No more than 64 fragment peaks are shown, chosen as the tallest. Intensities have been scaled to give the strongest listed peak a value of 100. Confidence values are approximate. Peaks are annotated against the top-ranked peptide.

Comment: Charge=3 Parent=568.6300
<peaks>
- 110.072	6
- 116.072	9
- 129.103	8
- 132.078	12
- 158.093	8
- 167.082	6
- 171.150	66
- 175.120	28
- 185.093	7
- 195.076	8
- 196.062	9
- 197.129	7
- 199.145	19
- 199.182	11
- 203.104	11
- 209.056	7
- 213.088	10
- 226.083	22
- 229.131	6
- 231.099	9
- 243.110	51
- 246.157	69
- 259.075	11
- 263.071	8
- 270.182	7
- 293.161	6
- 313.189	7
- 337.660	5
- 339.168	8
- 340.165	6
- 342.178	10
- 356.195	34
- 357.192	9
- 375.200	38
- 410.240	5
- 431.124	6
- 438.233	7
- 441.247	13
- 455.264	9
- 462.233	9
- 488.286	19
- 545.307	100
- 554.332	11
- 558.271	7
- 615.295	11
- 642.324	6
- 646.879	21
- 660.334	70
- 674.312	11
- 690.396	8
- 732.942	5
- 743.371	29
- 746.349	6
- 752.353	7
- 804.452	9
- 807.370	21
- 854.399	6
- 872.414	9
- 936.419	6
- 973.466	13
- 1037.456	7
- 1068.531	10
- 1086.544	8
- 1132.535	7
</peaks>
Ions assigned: 175.120 [y1 +R], 246.157 [y2 +A], 375.200 [y3 +E], 488.286 [y4 +L], 545.307 [y5 +G], 660.334 [y6 +D], 807.370 [y7 +M(+15.99)], 936.419 [y8 +E], 1037.456 [y9 +T], 199.145 [b2 +VV], 313.189 [b3 +N], 441.247 [b4 +Q], 554.332 [b5 +L], 158.093 [y1-NH3], 229.131 [y2-NH3], 357.192 [y3-H2O], 642.324 [y6-H2O], 743.371 [y7-CH4SO], 872.414 [y8-CH4SO], 973.466 [y9-CH4SO], 1086.544 [y10-CH4SO], 1132.535 [y10-H2O], 171.150 [a2], 203.104 [internal TE-CO], 213.088 [internal TE-H2O], 231.099 [internal TE], 243.110 [internal NQ], 263.071 [internal M(+15.99)D], 342.178 [internal VNQ], 356.195 [internal NQL], 455.264 [internal VNQL]
Peptide call: VVNQLLTEM(+15.99)DGLEAR
Match confidence: 99%
PTMs: oxidation on M9
Elemental formula: C71H122N20O26S
Calculated monoisotopic mass: 1702.8560 Da
Error: +7.1 ppm
Intensity explained: 72%
From protein: Nuclear valosin-containing protein-like (NVL, O15381)
Location: 701-715
Species: Homo sapiens
Observed mass: 1702.868 Da

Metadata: The sample is from Homo sapiens. Protease: trypsin. Precursors were fragmented using HCD.